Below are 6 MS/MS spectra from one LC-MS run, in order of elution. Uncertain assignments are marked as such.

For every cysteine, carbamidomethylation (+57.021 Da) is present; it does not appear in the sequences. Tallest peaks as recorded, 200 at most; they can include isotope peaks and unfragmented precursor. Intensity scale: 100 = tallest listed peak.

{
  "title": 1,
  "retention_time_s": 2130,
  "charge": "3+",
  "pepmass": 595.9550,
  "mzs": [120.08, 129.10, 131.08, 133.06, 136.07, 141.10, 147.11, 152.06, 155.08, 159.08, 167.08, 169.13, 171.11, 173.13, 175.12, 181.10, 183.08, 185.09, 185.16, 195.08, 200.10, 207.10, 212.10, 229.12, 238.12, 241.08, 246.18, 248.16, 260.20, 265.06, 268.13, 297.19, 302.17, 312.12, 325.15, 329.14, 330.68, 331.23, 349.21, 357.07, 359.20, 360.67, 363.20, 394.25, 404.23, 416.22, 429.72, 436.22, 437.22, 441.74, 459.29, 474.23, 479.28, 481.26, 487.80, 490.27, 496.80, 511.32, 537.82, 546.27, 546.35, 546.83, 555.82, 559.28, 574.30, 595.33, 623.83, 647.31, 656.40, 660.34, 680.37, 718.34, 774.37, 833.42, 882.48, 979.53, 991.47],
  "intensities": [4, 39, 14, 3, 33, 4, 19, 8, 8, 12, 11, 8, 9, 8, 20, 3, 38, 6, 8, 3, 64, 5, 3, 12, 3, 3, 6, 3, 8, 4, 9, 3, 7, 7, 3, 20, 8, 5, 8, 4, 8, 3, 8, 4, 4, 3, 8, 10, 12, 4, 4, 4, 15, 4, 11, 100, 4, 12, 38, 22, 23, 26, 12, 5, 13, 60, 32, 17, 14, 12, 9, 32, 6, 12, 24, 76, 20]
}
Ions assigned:
ion	m/z
y1-H2O	129.10
y1	147.11
b2-NH3	183.08
b2	200.10
int(PGG)	212.10
y2	260.20
b3-NH3	312.12
b3	329.14
y3	331.23
y8-H2O^2	404.23
y9^2	441.74
y4	459.29
y10-H2O^2	481.26
y10^2	490.27
y13-H3PO4^2	623.83
y14-H3PO4^2	680.37
y9	882.48
y10	979.53
Peptide: AQELS(+79.97)PTPGGTAHQALK (very likely); alternatively AQELSPT(+79.97)PGGTAHQALK (long shot)
Mods: phosphorylation on S5 | Explained intensity: 41% | Cleavages seen: 8 of 16 | Taxon: Homo sapiens

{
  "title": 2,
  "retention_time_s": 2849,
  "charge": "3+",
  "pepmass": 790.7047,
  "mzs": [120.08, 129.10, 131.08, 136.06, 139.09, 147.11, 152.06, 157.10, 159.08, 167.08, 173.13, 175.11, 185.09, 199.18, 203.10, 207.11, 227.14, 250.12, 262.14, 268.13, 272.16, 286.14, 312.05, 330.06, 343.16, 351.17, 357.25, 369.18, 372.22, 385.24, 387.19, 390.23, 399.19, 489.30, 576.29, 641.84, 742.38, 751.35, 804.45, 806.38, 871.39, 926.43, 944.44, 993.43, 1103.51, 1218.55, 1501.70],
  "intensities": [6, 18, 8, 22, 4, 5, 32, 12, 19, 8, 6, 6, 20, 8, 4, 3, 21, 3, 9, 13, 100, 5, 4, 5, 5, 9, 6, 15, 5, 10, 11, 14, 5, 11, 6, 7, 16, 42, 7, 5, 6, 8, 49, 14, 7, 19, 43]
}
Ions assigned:
ion	m/z
y1-H2O	129.10
a2	131.08
y1	147.11
int(PS-CO)	157.10
b2	159.08
int(PS-H2O)	167.08
int(PS)	185.09
int(TT)	203.10
y2	262.14
b3	272.16
a4	357.25
y3-H2O	372.22
b4	385.24
int(PSTT)	387.19
y3	390.23
int(PSVD)	399.19
y4	489.30
y14-H3PO4^2	751.35
y7	804.45
y18-H3PO4^2	944.44
y18^2	993.43
y10-H3PO4	1103.51
y11-H3PO4	1218.55
y14-H3PO4	1501.70
Peptide: SAIIPSTTPSVDS(+79.97)DDESVVKDK (very likely); alternatively SAIIPSTTPSVDSDDES(+79.97)VVKDK (long shot); alternatively SAIIPSTTPS(+79.97)VDSDDESVVKDK (long shot)
Mods: phosphorylation on S13 | Explained intensity: 68% | Cleavages seen: 8 of 21 | Taxon: Homo sapiens

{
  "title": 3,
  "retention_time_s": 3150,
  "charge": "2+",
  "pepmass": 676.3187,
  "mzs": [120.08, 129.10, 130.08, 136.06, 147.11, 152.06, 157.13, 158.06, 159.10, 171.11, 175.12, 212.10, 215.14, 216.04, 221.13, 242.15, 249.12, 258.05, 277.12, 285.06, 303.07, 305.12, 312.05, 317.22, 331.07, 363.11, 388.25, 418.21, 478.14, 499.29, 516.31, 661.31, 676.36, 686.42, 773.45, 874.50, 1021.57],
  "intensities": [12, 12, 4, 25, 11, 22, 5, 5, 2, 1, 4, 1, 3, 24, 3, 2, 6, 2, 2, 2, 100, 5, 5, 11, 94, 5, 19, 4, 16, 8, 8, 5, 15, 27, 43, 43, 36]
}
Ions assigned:
ion	m/z
imm. F	120.08
y1-H2O	129.10
y1-NH3	130.08
y1	147.11
int(GL)	171.11
imm. Y(ph)	216.04
int(FT-CO)	221.13
int(LQ)	242.15
int(FT)	249.12
a2	303.07
y3	317.22
b2	331.07
y4	388.25
b3	478.14
y5-NH3	499.29
y5	516.31
y7	686.42
y8	773.45
y9	874.50
y10	1021.57
Peptide: SY(+79.97)FTSGLQAGLK (near certain)
Mods: phosphorylation on Y2 | Explained intensity: 81% | Cleavages seen: 8 of 11 | Taxon: Homo sapiens

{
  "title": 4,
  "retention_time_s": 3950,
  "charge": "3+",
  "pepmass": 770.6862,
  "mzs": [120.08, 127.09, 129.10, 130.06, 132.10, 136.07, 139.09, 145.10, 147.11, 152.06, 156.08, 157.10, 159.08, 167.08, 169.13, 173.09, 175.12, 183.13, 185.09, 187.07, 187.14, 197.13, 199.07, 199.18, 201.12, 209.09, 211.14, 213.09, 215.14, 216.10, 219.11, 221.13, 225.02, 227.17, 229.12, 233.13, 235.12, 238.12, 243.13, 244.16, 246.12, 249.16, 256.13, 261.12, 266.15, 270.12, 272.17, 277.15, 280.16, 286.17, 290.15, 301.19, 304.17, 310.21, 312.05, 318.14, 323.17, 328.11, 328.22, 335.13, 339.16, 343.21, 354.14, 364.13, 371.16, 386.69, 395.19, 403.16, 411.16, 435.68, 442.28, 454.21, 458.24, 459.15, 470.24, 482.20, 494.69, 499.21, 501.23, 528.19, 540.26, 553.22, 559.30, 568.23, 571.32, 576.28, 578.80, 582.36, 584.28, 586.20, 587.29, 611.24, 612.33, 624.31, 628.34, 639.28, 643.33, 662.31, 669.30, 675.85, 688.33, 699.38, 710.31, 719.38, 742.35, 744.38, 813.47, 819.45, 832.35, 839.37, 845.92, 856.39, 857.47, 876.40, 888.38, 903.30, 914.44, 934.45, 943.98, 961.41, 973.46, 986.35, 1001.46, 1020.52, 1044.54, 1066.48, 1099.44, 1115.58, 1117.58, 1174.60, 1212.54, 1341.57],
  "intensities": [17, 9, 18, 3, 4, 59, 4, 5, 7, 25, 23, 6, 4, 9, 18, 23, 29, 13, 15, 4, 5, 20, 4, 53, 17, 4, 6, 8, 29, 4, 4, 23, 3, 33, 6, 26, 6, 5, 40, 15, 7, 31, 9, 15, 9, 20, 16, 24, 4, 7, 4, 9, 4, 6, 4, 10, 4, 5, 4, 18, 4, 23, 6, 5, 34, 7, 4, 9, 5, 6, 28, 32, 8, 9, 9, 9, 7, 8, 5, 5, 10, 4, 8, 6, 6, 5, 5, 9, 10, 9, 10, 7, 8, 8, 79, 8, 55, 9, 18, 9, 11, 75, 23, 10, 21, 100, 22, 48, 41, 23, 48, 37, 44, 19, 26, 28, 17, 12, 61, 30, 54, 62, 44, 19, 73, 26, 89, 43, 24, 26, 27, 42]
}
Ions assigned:
ion	m/z
y1	175.12
y2	272.17
y3	458.24
y9^2	559.30
b9^2	568.23
y10-H2O^2	578.80
y5	643.33
y6	744.38
y7	857.47
b7-H2O	903.30
y16-NH3^2	934.45
y8	1020.52
y9	1117.58
y10	1174.60
Peptide: RTS(+79.97)S(+79.97)LDTITGPYLTGQWPR at M+1 (long shot); alternatively RTSS(+79.97)LDT(+79.97)ITGPYLTGQWPR at M+1 (long shot); alternatively RT(+79.97)SS(+79.97)LDTITGPYLTGQWPR at M+1 (long shot); alternatively RTS(+79.97)SLDT(+79.97)ITGPYLTGQWPR at M+1 (long shot)

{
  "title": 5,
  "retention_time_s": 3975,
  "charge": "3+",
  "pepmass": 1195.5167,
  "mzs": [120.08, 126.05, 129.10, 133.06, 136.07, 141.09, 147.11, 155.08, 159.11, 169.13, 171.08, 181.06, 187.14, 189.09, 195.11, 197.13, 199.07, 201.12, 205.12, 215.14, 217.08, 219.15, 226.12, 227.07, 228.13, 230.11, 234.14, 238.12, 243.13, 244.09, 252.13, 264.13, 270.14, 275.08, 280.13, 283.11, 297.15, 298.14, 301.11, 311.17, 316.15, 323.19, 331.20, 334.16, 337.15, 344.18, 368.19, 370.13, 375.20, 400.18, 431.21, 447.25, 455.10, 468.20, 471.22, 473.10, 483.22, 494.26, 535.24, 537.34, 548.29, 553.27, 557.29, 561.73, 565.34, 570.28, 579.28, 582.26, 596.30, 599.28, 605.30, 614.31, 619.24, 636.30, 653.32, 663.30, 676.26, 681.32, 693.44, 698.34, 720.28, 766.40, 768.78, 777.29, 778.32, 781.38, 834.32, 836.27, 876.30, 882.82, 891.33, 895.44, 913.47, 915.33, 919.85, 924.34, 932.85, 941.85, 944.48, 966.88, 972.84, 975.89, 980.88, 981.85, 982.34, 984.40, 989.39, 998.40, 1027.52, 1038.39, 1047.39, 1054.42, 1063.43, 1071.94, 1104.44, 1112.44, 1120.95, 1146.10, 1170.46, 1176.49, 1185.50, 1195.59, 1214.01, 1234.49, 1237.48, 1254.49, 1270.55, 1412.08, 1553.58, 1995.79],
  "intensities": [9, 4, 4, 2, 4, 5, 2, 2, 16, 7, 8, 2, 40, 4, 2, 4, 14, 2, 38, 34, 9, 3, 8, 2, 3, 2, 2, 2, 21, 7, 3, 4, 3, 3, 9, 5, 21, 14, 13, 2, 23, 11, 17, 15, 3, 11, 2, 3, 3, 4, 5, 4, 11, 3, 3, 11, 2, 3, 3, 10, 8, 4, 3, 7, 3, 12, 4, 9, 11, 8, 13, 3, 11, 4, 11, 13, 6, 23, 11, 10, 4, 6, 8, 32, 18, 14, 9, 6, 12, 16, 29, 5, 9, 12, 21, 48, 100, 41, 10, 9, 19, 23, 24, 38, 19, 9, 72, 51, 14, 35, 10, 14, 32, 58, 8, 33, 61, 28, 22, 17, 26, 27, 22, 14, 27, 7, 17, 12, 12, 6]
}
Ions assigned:
ion	m/z
imm. F	120.08
int(TI-CO)	187.14
int(SE-CO)	189.09
int(TI-H2O)	197.13
int(SE-H2O)	199.07
int(VT)	201.12
y2	205.12
int(TI)	215.14
int(SE)	217.08
b2-NH3	227.07
int(VQ)	228.13
int(IE)	243.13
b2	244.09
b3-H2O	283.11
b3	301.11
y3-H2O	316.15
y3	334.16
int(TIE)	344.18
b4-H3PO4	370.13
int(FVQ)	375.20
int(GENV)	400.18
int(TIES)	431.21
y4	447.25
y5	548.29
b10-H3PO4^2	561.73
b11-H3PO4^2	619.24
b6-H3PO4	663.30
b12-H3PO4^2	676.26
b14-H3PO4^2	777.29
b7-H3PO4	778.32
b15-H3PO4^2	834.32
b7	876.30
b16-H3PO4^2	891.33
b17-H3PO4^2	941.85
b17-H2O^2	981.85
b17-NH3^2	982.34
b18-H3PO4^2	998.40
b18-H2O^2	1038.39
b18^2	1047.39
b19-H3PO4^2	1071.94
b20^2	1170.46
b21-H3PO4^2	1185.50
b22-H3PO4^2	1214.01
b21^2	1234.49
b11-H3PO4	1237.48
b22-NH3^2	1254.49
b23-H3PO4^2	1270.55
b14-H3PO4	1553.58
b18-H3PO4	1995.79
Peptide: DQGS(+79.97)RHDSEQDNSDNNTIFVQGLGENVTIESV (near certain)
Mods: phosphorylation on S4 | Explained intensity: 45% | Cleavages seen: 10 of 31 | Taxon: Homo sapiens

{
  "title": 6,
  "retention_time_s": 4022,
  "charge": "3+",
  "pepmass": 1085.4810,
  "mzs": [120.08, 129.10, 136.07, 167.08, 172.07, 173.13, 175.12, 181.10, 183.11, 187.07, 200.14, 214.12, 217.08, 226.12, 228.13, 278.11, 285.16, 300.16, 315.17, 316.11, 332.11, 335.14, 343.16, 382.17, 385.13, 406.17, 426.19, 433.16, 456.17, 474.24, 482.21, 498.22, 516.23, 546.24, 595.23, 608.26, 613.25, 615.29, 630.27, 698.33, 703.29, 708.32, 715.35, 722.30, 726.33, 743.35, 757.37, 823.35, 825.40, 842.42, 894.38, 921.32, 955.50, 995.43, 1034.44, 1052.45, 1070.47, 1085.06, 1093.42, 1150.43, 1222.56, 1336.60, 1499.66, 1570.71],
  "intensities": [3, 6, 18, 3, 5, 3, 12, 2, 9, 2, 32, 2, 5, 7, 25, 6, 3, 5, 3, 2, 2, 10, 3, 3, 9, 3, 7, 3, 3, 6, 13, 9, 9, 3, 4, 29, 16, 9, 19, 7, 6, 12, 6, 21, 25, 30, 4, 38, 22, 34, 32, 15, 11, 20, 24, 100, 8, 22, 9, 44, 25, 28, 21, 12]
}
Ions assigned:
ion	m/z
imm. F	120.08
imm. Y	136.07
int(NG)	172.07
y1	175.12
int(DA)	187.07
a2	200.14
int(AAA)	214.12
int(SE)	217.08
b2	228.13
int(YN)	278.11
int(DAL)	300.16
b3	315.17
y4-H2O^2	316.11
int(SED)	332.11
y2	335.14
int(AYNG)	406.17
b4-H2O	426.19
int(SSEE)	433.16
y3	482.21
y9-H3PO4^2	498.22
y5-H3PO4	608.26
b6-NH3	613.25
b6	630.27
a7	715.35
y6-H3PO4	722.30
b7-NH3	726.33
b7	743.35
y7-H3PO4	823.35
b8-NH3	825.40
b8	842.42
y8-H3PO4	894.38
y7	921.32
b9	955.50
y9-H3PO4	995.43
y10-H3PO4	1052.45
y9	1093.42
y10	1150.43
y12-H3PO4	1222.56
y13-H3PO4	1336.60
y14-H3PO4	1499.66
y30^2	1570.71
Peptide: NLSEDALVLSSEEGAAAYNGIGTATNGS(+79.97)FCR (near certain)
Mods: phosphorylation on S28 | Explained intensity: 81% | Cleavages seen: 13 of 30 | Taxon: Homo sapiens

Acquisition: Sample: Homo sapiens. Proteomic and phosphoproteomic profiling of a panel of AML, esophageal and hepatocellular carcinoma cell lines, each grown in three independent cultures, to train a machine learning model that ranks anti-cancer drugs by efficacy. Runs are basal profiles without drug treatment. Sample conditions: material: cancer cell line. Digestion enzyme: trypsin. Analysis was carried out on Q Exactive Plus.